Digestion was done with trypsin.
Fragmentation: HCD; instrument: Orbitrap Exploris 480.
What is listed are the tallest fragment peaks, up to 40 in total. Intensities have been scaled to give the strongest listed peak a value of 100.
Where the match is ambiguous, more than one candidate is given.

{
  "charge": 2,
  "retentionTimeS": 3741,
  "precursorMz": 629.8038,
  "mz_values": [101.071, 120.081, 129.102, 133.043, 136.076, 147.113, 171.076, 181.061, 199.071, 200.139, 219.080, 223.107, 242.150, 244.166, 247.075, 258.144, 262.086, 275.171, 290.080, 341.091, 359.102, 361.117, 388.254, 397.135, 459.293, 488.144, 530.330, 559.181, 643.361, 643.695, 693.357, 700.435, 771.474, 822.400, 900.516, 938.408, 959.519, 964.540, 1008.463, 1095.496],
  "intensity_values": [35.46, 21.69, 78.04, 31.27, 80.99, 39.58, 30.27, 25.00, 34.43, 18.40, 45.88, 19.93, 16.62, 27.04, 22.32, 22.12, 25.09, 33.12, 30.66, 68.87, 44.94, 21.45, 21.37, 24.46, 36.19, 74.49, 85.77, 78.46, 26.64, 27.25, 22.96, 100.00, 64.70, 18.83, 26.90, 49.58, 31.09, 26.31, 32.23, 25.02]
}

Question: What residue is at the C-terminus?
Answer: Lysine, K.

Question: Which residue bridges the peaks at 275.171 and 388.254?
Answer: The residue mass of leucine or isoleucine (L/I) is 113.084, which matches the gap of 113.083.

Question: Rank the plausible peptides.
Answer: [Gln->pyro-Glu]-QSC[Carbamidomethyl]EAAVAAIQK
Conf.: fairly confident

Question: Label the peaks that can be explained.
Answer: 147.113 y1 | 275.171 y2 | 388.254 y3 | 459.293 y4 | 530.330 y5 | 700.435 y7 | 771.474 y8 | 900.516 y9 | 199.071 b2 | 359.102 b3 | 488.144 b4 | 559.181 b5 | 129.102 y1-H2O | 258.144 y2-NH3 | 181.061 b2-H2O | 341.091 b3-H2O | 171.076 a2 | 242.150 int(IQ) | 262.086 int(C[Carbamidomethyl]E-CO) | 290.080 int(C[Carbamidomethyl]E) | 361.117 int(C[Carbamidomethyl]EA) | 101.071 Imm-Q | 133.043 Imm-C(cam)
Probable second peptide in the scan: YSDAELEEFR [z=2] - 693.357 y5 | 822.400 y6 | 1008.463 y8 | 1095.496 y9